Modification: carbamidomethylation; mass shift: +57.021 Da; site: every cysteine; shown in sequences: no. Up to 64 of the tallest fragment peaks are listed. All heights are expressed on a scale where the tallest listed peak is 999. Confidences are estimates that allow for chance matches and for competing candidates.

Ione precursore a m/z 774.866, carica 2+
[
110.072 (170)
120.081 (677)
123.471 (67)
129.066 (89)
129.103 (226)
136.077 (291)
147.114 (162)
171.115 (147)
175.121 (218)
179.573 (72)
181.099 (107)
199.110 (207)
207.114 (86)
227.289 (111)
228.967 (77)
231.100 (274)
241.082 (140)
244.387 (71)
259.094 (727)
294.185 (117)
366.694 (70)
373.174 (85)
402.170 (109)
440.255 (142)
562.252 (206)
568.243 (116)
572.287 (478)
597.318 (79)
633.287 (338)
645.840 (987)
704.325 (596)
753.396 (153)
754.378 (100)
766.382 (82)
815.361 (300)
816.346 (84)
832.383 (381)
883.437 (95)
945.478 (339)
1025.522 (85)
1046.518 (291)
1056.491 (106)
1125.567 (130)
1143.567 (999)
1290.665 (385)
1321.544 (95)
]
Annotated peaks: 120.08 immonium F; 129.07 int AG; 129.10 y1-H2O; 147.11 y1; 171.12 int PT-CO; 181.10 int PT-H2O; 199.11 int PT; 231.10 a2; 241.08 b2-H2O; 259.09 b2; 373.17 y3-NH3; 440.26 int PTLQ; 562.25 y5; 572.29 y11²⁺; 633.29 y6; 704.33 y7; 815.36 y8-NH3; 832.38 y8; 1046.52 y10; 1125.57 y11-H2O; 1143.57 y11
Shortlist:
1) EEFPTLQAAGDQDK: 99%
Modifications: none
Elemental formula: C66H101N17O26
Matched intensity: 62%
Bonds covered: 8 of 13
From protein: Protein PRRC2A (PRRC2A, P48634)
Protein positions: 168-181
Taxon: Homo sapiens
Order taken from the database: T5-L6, G10-D13

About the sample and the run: The analysed material came from Homo sapiens. Recorded for this sample: material: RNA pull-down eluate; treatment: bait: biotinylated sense HILPS RNA. Proteolytic enzyme: trypsin. Run on Q Exactive, fragmented with HCD.